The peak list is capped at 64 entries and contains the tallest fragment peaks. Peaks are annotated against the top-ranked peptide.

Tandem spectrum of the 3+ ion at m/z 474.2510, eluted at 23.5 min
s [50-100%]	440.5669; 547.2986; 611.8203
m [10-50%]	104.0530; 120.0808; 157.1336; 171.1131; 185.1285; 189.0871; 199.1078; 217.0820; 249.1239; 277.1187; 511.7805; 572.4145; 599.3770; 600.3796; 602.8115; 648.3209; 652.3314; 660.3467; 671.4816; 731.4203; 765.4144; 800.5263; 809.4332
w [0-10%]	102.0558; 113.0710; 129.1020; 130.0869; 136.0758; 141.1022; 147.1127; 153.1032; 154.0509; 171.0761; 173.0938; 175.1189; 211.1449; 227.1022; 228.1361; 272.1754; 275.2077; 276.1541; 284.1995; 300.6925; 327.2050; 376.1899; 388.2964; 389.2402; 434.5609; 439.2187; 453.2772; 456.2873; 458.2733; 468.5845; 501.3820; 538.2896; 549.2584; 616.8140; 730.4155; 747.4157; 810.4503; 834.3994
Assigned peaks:
- y1, 175.12
- y6, 809.43
- y8++, 511.78
- y9++, 547.30
- y10++, 611.82
- y11++, 660.35
- y11+++, 440.57
- b2, 199.11
- y10-H2O++, 602.81
- a2, 171.11
- imm(E), 102.06
- imm(F), 120.08
- imm(Y), 136.08
Proposed peptide: TPEAGRPFNLYR - 0.99
Molecular formula: C64H97N19O18; Share of listed intensity explained: 39%; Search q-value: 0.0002; Source protein: Polysaccharide export protein (Celly_2643, F0R9W5); Position in protein: 65-76; Organism: Cellulophaga lytica

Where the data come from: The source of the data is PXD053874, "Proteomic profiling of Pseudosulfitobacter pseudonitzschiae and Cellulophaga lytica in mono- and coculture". Species listed for the study: Cellulophaga lytica and Pseudosulfitobacter pseudonitzschiae. Conditions of this sample: material: cells from agar colonies; medium: RMAR agar (1.2% agar). Protein digestion was performed with trypsin. Instrument and fragmentation method: Orbitrap Exploris 480, HCD.